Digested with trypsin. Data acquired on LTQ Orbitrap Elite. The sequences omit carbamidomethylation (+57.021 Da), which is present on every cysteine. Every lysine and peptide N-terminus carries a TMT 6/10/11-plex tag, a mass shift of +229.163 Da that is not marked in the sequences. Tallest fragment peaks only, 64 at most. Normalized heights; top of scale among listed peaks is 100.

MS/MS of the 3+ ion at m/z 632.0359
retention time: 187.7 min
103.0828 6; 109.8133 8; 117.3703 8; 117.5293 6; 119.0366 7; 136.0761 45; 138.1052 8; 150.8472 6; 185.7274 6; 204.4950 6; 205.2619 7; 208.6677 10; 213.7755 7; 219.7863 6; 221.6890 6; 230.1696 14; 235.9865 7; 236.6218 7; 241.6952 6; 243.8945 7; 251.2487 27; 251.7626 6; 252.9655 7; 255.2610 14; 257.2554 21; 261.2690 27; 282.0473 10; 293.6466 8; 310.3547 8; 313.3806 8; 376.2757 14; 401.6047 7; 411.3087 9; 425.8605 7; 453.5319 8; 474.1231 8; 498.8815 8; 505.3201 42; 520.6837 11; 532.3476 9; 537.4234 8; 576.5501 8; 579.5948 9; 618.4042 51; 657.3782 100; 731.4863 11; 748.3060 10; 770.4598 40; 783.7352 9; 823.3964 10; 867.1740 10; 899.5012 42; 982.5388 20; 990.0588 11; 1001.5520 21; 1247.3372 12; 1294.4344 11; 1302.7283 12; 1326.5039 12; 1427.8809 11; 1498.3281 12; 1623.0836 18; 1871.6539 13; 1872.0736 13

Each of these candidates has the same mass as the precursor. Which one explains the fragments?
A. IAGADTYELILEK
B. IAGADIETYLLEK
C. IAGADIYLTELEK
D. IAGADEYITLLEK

Select B (IAGADIETYLLEK). Series b and y, matched ions: 5 for A, 7 for B, 5 for C and 5 for D.

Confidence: 99%
Fragment annotation: 136.0761 Y immonium; 230.1696 cleaved tag; 376.2757 y1; 505.3201 y2; 618.4042 y3; 657.3782 b5; 731.4863 y4; 770.4598 b6; 899.5012 b7; 982.5388 b8-18